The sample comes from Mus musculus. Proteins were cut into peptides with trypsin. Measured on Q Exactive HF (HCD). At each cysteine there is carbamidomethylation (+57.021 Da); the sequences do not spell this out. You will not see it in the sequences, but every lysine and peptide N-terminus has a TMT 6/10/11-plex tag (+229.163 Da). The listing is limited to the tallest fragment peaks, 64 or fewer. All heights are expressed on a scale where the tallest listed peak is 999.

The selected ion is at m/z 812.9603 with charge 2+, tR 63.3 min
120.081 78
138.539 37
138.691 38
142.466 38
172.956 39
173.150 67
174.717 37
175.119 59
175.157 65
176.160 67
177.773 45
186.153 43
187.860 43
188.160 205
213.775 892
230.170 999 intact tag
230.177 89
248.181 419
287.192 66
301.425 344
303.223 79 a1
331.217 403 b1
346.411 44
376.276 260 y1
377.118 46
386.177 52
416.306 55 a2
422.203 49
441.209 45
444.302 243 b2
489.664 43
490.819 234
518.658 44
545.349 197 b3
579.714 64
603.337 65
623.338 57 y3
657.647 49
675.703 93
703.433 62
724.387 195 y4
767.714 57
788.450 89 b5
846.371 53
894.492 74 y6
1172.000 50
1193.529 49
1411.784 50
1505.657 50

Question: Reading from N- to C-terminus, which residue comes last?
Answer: Lysine, symbol K.

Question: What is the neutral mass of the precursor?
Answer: 1623.906 Da. Working: subtract the proton mass 1.00728 from the m/z, then multiply by 2.

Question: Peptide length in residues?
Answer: Residues: 10.

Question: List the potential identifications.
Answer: TITWGITSCK
Match probability: 99%

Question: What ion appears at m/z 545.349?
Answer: m/z 545.349, ion b3, the first 3 residues (TIT), charge 1+.

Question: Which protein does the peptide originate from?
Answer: Transformation/transcription domain-associated protein (Trrap, A0A1D5RLL4), residues 560 to 569.

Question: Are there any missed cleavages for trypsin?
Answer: The peptide contains none.